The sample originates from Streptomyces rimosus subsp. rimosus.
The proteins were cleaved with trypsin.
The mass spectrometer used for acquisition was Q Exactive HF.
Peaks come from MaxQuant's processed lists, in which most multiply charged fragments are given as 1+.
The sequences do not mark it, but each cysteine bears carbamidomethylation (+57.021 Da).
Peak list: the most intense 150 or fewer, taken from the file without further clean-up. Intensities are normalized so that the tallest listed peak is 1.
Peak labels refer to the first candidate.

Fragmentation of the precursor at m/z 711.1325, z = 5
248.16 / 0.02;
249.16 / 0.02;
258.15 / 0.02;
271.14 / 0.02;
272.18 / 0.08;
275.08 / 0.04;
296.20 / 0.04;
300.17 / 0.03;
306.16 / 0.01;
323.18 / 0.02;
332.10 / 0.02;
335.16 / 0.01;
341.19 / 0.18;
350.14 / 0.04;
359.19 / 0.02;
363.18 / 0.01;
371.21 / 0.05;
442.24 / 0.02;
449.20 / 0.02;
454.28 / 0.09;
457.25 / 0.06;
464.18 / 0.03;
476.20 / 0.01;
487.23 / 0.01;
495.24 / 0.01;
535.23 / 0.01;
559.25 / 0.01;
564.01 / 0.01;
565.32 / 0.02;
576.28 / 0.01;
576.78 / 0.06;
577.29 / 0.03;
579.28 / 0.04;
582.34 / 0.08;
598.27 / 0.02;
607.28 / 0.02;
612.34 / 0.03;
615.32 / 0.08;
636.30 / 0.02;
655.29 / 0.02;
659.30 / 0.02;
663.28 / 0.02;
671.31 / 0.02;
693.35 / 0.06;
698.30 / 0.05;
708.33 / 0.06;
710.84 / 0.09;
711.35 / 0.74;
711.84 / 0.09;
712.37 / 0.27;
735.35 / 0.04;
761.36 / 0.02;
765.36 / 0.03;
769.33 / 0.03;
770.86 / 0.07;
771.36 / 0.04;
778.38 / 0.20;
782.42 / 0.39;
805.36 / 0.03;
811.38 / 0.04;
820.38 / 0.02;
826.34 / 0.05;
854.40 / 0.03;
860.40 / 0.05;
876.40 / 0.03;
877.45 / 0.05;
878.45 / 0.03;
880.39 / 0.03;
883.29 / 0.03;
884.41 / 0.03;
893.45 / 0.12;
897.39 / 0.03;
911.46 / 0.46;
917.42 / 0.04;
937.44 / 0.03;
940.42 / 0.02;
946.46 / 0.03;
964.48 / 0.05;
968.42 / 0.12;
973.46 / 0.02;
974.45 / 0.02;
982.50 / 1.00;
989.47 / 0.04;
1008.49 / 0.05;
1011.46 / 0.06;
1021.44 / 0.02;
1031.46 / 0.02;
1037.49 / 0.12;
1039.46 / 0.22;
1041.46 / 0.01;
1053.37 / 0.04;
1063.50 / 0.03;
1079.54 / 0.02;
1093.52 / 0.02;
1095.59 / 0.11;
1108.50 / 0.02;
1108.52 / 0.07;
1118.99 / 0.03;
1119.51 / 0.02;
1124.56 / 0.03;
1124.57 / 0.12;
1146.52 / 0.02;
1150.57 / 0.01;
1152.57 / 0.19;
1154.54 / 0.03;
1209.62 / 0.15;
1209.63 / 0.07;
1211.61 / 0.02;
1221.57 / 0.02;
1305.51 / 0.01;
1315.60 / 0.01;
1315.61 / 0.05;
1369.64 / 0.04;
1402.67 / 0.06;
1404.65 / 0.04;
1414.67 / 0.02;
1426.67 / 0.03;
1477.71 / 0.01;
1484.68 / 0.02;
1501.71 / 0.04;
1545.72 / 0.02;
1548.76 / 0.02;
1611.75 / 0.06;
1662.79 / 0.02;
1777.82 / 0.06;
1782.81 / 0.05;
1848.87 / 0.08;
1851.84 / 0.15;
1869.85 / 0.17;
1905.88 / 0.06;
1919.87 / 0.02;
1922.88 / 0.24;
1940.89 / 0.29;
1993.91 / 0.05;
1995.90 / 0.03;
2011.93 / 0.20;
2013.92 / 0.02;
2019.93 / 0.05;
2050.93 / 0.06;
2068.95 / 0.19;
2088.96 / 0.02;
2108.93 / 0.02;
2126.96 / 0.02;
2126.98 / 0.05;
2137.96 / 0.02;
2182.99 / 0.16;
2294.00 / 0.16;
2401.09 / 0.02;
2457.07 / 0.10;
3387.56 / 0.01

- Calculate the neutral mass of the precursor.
  Multiplying (m/z − 1.00728) by 5 gives a neutral mass of 3550.626 Da.

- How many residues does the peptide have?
  Residue count: 36.

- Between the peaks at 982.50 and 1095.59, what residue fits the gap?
  The two peaks differ by 113.09; this matches leucine or isoleucine (L/I), residue mass 113.08.

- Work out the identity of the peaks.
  [(271.14, "int. QAA"), (275.08, "int. GGC"), (323.18, "y3-H2O+"), (332.10, "int. GGGC"), (341.19, "y3+"), (350.14, "b3+"), (363.18, "int. PHQ"), (449.20, "b8++"), (454.28, "y4+"), (464.18, "b4+"), (476.20, "b9-NH3++"), (487.23, "int. YVSH"), (495.24, "y15+++"), (565.32, "y5-NH3+"), (576.78, "b11++"), (582.34, "y5+"), (671.31, "b20+++"), (698.30, "b6+"), (770.86, "y16++"), (771.36, "y16++ isotope"), (782.42, "y7+"), (811.38, "b15-NH3++"), (826.34, "b7+"), (854.40, "b16-H2O++"), (893.45, "y8-H2O+"), (897.39, "b8+"), (911.46, "y8+"), (940.42, "a9+"), (964.48, "y9-H2O+"), (968.42, "b9+"), (982.50, "y9+"), (1011.46, "a10+"), (1021.44, "b10-H2O+"), (1039.46, "b10+"), (1063.50, "b22++"), (1095.59, "y10+"), (1209.62, "y12+"), (1315.61, "b12+"), (1369.64, "y13+"), (1414.67, "b13+"), (1426.67, "y14+"), (1484.68, "b14-NH3+"), (1501.71, "b14+"), (1611.75, "y17+"), (1782.81, "b17+"), (1851.84, "b18-H2O+"), (1869.85, "b18+"), (1922.88, "b19-H2O+"), (1940.89, "b19+"), (1993.91, "b20-H2O+"), (2011.93, "b20+"), (2050.93, "y22+"), (2068.95, "b21+"), (2108.93, "b22-NH3+"), (2137.96, "y23+"), (2182.99, "b23+"), (2457.07, "b26+"), (3387.56, "b35-H2O+")]

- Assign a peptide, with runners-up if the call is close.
  YGENPHQAAALYVSHSGSAAGGGCGGLAEAEQLHGK [99%]